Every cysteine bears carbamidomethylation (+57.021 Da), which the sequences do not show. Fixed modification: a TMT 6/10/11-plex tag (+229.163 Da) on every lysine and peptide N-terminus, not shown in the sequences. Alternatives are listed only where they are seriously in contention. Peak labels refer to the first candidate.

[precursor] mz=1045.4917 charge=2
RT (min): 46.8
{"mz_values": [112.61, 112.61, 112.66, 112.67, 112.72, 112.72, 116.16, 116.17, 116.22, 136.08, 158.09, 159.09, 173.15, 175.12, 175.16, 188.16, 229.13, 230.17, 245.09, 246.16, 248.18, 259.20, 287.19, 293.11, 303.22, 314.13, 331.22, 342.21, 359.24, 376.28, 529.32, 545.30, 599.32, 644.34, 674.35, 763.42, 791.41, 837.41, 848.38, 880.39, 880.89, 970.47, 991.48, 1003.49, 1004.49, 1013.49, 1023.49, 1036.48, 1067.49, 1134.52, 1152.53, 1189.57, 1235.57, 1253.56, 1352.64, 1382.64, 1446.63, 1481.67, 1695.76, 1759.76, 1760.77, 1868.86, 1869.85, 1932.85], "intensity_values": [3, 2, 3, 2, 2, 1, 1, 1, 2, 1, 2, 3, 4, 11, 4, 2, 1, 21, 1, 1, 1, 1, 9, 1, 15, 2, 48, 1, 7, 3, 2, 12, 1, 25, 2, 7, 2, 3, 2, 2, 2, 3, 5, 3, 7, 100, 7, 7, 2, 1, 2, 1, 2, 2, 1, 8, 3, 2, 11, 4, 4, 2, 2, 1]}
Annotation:
175.12 → y1
246.16 → y2
359.24 → y3
545.30 → y5
674.35 → y6
837.41 → y7
1023.49 → y8
1152.53 → y9
1446.63 → y11
1759.76 → y14
880.39 → y14++
331.22 → b1
529.32 → b3
644.34 → b4
791.41 → b5
1067.49 → b7
1253.56 → b8
158.09 → y1-NH3
229.13 → y2-NH3
342.21 → y3-NH3
1134.52 → y9-H2O
1382.64 → y11-CH4SO
1695.76 → y14-CH4SO
848.38 → y14-CH4SO++
1003.49 → b7-CH4SO
1189.57 → b8-CH4SO
1235.57 → b8-H2O
1352.64 → b9-CH4SO
1481.67 → b10-CH4SO
303.22 → a1
763.42 → a5
1013.49 → p-CH4SO++
1036.48 → p-H2O++
293.11 → internal YE
314.13 → internal PTD
136.08 → Imm-Y
159.09 → Imm-W
230.17 → tag ion
880.89 → y14++ 13C
1760.77 → y14 13C
Rank 1: TPTDFM(ox)EWYEGELAR - 99%
Modifications: oxidation on M6
Chemical formula: C91[13C]4H137N20[15N]O30S
Monoisotopic mass: 2088.9665 Da
Precursor mass error: +1.1 ppm
Share of listed intensity explained: 84%
Precursor neutral mass: 2088.969 Da
Residues whose order the peaks leave open: P2-T3, G11-E12

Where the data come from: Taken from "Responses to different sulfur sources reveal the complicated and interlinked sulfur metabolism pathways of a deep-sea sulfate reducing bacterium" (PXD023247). The biological material was derived from Oceanidesulfovibrio marinus. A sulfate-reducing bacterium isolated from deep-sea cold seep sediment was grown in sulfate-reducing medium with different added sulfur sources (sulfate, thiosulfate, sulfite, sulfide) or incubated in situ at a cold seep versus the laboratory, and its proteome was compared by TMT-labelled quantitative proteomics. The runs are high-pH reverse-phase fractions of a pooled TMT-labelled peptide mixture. Recorded for this sample: run type: fraction series; strain: CS1; material: cells. Protein digestion was performed with trypsin. MS instrument: Q Exactive Plus | fragmentation: HCD.